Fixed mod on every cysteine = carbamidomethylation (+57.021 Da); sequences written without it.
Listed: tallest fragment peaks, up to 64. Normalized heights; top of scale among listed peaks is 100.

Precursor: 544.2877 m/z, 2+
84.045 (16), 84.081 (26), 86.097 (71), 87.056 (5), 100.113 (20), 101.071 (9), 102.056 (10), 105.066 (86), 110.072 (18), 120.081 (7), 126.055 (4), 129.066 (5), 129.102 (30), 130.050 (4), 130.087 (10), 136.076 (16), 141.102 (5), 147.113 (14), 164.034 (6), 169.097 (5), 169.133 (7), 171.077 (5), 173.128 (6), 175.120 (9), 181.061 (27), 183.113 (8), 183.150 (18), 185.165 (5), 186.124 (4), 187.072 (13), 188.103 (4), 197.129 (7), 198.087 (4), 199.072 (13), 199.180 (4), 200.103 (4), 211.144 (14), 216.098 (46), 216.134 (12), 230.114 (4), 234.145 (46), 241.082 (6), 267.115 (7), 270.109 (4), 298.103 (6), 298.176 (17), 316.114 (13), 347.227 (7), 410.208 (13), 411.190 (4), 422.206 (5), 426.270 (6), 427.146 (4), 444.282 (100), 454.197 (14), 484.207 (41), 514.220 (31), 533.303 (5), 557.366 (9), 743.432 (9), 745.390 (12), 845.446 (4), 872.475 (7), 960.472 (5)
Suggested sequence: SQEGEIPLSK, probability 99%
Modified residues: none | Molecular formula: C46H78N12O18 | Calculated monoisotopic mass: 1086.5557 Da | Error: +4.7 ppm | Matched intensity: 51% | Bond coverage: 7 of 9 | From protein: DNA helicase (PF3D7_1211700, Q8I5T4) | Protein's organism: Plasmodium falciparum | Observed mass: 1086.561 Da
Interpreted peaks:
84.045 imm. E-H2O
84.081 imm. K-NH3
86.097 imm. L/I
101.071 imm. Q
102.056 imm. E
129.102 y1-H2O
130.087 y1-NH3
147.113 y1
188.103 a2
198.087 b2-H2O
199.072 b2-NH3
216.098 b2
216.134 y2-H2O
234.145 y2
298.103 internal EGE-H2O
298.176 internal PLS
316.114 internal EGE
347.227 y3
426.270 y4-H2O
444.282 y4
557.366 y5
743.432 y7
872.475 y8

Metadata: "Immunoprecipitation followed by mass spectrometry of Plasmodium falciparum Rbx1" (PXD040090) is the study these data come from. Sample from Plasmodium falciparum 3D7. Conditions of this sample: genotype: episomal PfRbx1-myc expression; treatment: Myc-Trap immunoprecipitation; extract: anti-Myc immunoprecipitate eluate. Enzymatic digestion was performed using trypsin. The fragmentation method was HCD, and the measurements were made on Q Exactive HF.